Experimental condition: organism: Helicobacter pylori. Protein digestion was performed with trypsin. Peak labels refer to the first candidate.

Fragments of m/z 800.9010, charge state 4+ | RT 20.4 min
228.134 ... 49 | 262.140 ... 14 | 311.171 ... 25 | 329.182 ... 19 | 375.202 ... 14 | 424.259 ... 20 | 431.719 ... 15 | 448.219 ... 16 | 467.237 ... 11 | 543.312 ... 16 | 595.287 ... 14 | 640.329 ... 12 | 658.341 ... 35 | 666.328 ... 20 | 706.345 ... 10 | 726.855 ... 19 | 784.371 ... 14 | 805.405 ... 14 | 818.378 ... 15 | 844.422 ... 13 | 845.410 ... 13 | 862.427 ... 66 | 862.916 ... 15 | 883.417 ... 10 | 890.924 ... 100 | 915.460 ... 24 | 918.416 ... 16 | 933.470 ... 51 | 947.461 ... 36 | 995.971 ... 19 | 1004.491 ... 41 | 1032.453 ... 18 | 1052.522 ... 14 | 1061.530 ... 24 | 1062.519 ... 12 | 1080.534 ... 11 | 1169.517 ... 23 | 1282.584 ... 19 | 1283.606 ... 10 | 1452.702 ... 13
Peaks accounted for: 262.140 y2 | 448.219 y3 | 595.287 y4 | 666.328 y5 | 918.416 y7 | 1032.453 y8 | 1169.517 y9 | 1282.584 y10 | 1452.702 y12 | 726.855 y12(2+) | 784.371 y13(2+) | 890.924 y16(2+) | 947.461 y17(2+) | 1004.491 y18(2+) | 228.134 b2 | 329.182 b3 | 543.312 b5 | 658.341 b6 | 805.405 b7 | 862.427 b8 | 933.470 b9 | 1080.534 b10 | 995.971 y18-NH3(2+) | 1052.522 y19-NH3(2+) | 311.171 b3-H2O | 424.259 b4-H2O | 640.329 b6-H2O | 844.422 b8-H2O | 915.460 b9-H2O | 1062.519 b10-H2O | 375.202 internal FLN | 1283.606 y10+i
Putative peptide: (cam)-VATLTDFGAFLNLGGVDGLLHNHDAFWDK (confidence 75%); else anything else (confidence 25%)